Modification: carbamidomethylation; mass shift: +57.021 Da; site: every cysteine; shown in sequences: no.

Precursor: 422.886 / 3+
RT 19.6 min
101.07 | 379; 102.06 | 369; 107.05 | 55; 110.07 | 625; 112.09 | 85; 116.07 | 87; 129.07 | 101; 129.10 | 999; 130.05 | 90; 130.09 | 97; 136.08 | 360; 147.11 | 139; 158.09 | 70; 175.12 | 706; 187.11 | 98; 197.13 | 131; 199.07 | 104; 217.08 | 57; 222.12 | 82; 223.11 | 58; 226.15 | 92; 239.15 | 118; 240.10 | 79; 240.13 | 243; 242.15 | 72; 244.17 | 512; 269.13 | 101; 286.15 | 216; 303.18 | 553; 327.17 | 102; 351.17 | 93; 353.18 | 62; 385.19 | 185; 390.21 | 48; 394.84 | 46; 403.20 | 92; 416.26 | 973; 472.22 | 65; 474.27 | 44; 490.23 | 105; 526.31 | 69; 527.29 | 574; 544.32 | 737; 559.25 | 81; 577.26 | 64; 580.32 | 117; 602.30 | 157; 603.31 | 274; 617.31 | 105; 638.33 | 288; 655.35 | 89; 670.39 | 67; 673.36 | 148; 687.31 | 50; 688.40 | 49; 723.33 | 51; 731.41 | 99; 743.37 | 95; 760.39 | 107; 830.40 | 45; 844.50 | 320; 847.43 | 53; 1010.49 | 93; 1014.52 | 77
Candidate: QKYSSEQLQR [firm, 99%]
Modified residues: none
Intensity explained: 54%
Bonds covered: 8 of 9
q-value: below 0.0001
Neutral mass: 1265.636 Da
Stretches of unproven order: Q1-K2
Peak annotations:
- y1+, 175.12
- y2+, 303.18
- y3+, 416.26
- y4+, 544.32
- y5+, 673.36
- y6+, 760.39
- y7+, 847.43
- y8+, 1010.49
- b6+, 723.33
- y1-NH3+, 158.09
- y2-NH3+, 286.15
- y4-H2O+, 526.31
- y4-NH3+, 527.29
- y5-H2O+, 655.35
- y6-NH3+, 743.37
- y7-NH3+, 830.40
- b2-H2O+, 239.15
- b2-NH3+, 240.13
- b3-NH3+, 403.20
- b4-NH3+, 490.23
- b5-NH3+, 577.26
- a1+, 101.07
- SE-H2O internal, 199.07
- SE internal, 217.08
- QL internal, 242.15
- immonium E, 102.06
- immonium R-NH3, 112.09
- immonium Y, 136.08

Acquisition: Sampled organism(s): Schistosoma mansoni. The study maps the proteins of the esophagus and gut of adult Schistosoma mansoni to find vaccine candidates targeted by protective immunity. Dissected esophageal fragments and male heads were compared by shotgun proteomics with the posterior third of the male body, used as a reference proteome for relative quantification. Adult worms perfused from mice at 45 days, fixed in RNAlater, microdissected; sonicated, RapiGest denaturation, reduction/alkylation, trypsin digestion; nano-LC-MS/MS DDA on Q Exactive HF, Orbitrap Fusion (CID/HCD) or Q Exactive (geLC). Experimental condition: material: esophageal fragment; time: adult, 45 days after mouse infection. For digestion, trypsin was used.